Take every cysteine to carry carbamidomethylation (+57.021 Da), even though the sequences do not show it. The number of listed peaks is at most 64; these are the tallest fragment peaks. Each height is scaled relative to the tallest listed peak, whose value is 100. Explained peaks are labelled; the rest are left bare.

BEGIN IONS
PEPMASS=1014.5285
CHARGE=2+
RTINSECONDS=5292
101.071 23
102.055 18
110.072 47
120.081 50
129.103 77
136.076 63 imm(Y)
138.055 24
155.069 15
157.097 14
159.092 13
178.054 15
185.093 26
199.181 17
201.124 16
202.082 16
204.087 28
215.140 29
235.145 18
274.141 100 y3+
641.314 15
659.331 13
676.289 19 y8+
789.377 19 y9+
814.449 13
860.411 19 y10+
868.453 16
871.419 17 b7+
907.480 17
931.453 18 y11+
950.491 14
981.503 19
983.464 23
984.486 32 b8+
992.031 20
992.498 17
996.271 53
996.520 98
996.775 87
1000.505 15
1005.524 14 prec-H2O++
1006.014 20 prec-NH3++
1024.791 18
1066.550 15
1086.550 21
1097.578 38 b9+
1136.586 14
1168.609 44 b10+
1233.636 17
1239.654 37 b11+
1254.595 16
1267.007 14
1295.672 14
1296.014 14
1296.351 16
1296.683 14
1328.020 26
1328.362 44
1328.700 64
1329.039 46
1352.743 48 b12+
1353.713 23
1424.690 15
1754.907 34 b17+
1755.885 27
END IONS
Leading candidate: MRYVASYLLAALGGNSSPSA - 90%
Elemental formula: C89H142N24O28S | Calculated mass: 2027.0146 Da | Precursor mass error: +13.7 ppm | Share of listed intensity explained: 29% | Source protein: Large ribosomal subunit protein P2 (RPLP2, P05387) | Protein positions: 1-20 | Organism: Homo sapiens | Observed mass: 2027.042 Da | Termini: one end was not made by the enzyme

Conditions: Organism of origin: Homo sapiens. Sample conditions: genotype: wild type. Enzyme used for proteolysis: trypsin. Measurements were performed with Orbitrap Exploris 480 as the instrument.